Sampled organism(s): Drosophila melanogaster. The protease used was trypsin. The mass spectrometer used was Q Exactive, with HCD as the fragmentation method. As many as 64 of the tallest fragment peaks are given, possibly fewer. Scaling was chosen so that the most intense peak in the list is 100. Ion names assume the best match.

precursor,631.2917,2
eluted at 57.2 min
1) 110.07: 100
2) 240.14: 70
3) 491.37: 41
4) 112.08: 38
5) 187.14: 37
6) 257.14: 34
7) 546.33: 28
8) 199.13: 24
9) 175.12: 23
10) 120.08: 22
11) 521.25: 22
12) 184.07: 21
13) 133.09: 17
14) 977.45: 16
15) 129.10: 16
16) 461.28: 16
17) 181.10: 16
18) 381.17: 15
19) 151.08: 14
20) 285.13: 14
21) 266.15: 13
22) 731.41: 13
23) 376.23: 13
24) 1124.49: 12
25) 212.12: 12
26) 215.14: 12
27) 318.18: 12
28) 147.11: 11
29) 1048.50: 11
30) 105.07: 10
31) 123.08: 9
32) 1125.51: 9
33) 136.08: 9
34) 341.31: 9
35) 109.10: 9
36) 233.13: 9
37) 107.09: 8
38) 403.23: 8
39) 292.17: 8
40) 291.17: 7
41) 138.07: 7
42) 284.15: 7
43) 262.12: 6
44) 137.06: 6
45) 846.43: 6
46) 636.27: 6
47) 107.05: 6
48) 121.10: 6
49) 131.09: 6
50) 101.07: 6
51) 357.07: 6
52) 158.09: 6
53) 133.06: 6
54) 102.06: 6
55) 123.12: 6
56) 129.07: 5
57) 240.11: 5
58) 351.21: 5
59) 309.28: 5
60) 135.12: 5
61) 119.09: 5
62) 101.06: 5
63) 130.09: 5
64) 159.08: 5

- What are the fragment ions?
  175.12 (y1 +R) | 521.25 (y4 +QSM) | 636.27 (y5 +D) | 977.45 (y8 +NIN) | 1124.49 (y9 +F) | 285.13 (b2 +HF) | 158.09 (y1-NH3) | 381.17 (b3-H2O) | 257.14 (a2) | 101.07 (Imm-Q) | 110.07 (Imm-H) | 120.08 (Imm-F)

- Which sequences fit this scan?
  HFNINDQSMR
Confidence in the match: 0.99

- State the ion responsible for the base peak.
  The ion Imm-H accounts for m/z 110.07: the immonium ion of histidine.

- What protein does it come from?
  Neuroligin (Nlg2, Q6NR70), residues 828 to 837.